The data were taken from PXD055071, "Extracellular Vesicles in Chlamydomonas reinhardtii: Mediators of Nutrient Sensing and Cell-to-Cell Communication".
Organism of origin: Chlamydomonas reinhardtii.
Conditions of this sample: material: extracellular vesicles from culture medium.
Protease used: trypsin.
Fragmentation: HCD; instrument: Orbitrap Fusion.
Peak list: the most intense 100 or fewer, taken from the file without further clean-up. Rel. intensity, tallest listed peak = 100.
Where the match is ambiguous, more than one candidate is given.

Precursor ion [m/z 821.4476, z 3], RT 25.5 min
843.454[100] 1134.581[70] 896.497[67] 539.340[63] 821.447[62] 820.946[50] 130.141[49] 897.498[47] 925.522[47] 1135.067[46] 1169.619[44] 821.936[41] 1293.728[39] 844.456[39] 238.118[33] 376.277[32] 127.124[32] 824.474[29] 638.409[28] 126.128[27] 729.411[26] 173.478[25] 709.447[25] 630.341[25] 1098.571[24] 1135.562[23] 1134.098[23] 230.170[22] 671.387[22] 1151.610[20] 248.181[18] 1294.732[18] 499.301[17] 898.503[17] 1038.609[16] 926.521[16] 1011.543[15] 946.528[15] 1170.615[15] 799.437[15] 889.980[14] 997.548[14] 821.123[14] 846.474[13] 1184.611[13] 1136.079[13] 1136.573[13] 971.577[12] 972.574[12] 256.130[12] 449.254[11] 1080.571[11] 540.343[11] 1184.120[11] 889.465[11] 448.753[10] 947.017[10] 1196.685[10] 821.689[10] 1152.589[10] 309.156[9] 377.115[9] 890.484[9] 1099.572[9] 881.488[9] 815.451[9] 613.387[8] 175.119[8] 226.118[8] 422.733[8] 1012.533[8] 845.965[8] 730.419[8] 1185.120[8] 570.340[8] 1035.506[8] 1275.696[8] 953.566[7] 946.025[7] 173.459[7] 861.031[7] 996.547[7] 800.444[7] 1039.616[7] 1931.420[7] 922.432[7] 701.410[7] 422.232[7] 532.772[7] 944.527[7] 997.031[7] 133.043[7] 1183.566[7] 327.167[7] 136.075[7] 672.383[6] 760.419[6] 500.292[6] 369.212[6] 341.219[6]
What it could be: {"(tmt)-TGQNVNPASAPSAITDAVYK(tmt)": "high"}
Mods: a TMT 6/10/11-plex tag on the N-terminus and a TMT 6/10/11-plex tag on K20
Calculated mass: 2461.3218 Da
Matched intensity: 51%
Bonds covered: 14 of 19
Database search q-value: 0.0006
Precursor neutral mass: 2461.321 Da
Specificity: one end was not made by the enzyme
Residues whose order the peaks leave open: T1-N4, P7-A8, S12-A13
Peaks accounted for: 126.128 -> tag reporter | 127.124 -> tag reporter | 130.141 -> tag reporter | 136.075 -> imm(Y) | 230.170 -> cleaved tag | 238.118 -> internal PAS-H2O | 256.130 -> internal PAS | 327.167 -> internal PASA | 369.212 -> internal PSAI | 376.277 -> y1 | 539.340 -> y2 | 540.343 -> y2 M+1 | 630.341 -> b4 | 638.409 -> y3 | 709.447 -> y4 | 729.411 -> b5 | 730.419 -> b5 M+1 | 815.451 -> precursor-H2O+++ | 821.447 -> precursor+++ | 824.474 -> y5 | 843.454 -> b6 | 844.456 -> b6 M+1 | 925.522 -> y6 | 926.521 -> y6 M+1 | 1011.543 -> b8 | 1038.609 -> y7 | 1039.616 -> y7 M+1 | 1080.571 -> b9-H2O | 1098.571 -> b9 | 1099.572 -> b9 M+1 | 1151.610 -> b10-H2O | 1152.589 -> b10-NH3 | 1169.619 -> b10 | 1170.615 -> b10 M+1 | 1196.685 -> y9 | 1293.728 -> y10 | 1294.732 -> y10 M+1